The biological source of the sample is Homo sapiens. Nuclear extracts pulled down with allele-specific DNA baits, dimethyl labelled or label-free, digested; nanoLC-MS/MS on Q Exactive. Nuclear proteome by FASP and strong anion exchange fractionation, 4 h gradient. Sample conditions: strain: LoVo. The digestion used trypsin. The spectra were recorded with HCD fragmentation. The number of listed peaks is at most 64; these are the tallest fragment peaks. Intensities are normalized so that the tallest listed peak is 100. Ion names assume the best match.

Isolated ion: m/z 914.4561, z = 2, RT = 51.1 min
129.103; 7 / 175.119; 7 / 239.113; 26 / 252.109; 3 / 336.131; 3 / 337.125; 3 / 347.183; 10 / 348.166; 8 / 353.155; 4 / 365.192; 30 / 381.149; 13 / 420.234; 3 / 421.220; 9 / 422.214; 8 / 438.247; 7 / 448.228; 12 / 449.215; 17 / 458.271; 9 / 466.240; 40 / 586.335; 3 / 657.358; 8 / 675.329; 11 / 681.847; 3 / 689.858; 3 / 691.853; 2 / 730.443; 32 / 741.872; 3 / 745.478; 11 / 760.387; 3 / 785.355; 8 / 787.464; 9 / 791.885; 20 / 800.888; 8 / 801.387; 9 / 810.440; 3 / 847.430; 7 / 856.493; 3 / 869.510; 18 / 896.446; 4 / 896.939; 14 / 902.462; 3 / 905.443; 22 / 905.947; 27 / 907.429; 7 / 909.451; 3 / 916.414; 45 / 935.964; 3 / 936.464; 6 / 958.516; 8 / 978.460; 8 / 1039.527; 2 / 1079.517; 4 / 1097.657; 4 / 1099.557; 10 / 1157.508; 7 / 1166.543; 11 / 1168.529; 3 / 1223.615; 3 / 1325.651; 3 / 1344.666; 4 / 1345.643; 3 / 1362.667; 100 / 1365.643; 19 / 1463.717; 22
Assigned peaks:
175.119 y1
458.271 y4
586.335 y5
760.387 y7
847.430 y8
978.460 y9
1079.517 y10
1166.543 y11
1362.667 y13
681.847 y13 2+
1463.717 y14
800.888 y15 2+
365.192 b3
466.240 b4
1344.666 y13-H2O
1345.643 y13-NH3
791.885 y15-H2O 2+
347.183 b3-H2O
348.166 b3-NH3
448.228 b4-H2O
449.215 b4-NH3
438.247 a4
905.443 p-H2O 2+
905.947 p-NH3 2+
239.113 internal-HT
252.109 internal-NH
353.155 internal-NHT
801.387 y15 2+ isotope
Top candidate: LNHTPVSTMSSSQPVSR
Probability: 99%
Other contenders: none close
Formula: C75H126N24O27S | Monoisotopic mass: 1826.8945 Da | Precursor mass error: +1.7 ppm | Cleavages seen: 11 of 16 | From protein: Activating transcription factor 7-interacting protein 1 (ATF7IP, Q6VMQ6) | Position in protein: 985-1001 | Taxon: Homo sapiens | Measured neutral mass: 1826.898 Da | Order not shown by the fragments: L1-N2, P5-V6, P14-S16